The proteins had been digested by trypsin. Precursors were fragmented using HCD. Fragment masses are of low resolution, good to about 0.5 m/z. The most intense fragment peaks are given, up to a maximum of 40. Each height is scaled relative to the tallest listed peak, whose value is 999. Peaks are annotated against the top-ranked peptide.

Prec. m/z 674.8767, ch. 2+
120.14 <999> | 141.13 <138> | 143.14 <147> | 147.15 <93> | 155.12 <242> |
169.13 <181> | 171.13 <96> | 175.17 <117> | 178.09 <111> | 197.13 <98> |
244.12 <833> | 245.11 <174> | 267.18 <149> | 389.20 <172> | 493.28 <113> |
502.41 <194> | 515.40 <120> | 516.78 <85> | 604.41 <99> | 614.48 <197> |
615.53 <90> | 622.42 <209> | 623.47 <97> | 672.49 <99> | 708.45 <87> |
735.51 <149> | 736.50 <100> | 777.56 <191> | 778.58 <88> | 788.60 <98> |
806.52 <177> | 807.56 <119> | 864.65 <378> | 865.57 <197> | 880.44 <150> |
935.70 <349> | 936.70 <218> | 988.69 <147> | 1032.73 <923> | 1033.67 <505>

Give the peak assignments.
147.15 is y2; 244.12 is y3; 614.48 is y7; 493.28 is b4; 622.42 is b5; 735.51 is b6; 806.52 is b7; 604.41 is b5-H2O; 788.60 is b7-H2O; 988.69 is b9-H2O; 615.53 is y7+i; 623.47 is b5+i; 807.56 is b7+i

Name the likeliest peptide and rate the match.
{"ELLHELALSVPGA": 0.99}

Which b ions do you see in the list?
b4, b5, b6 and b7.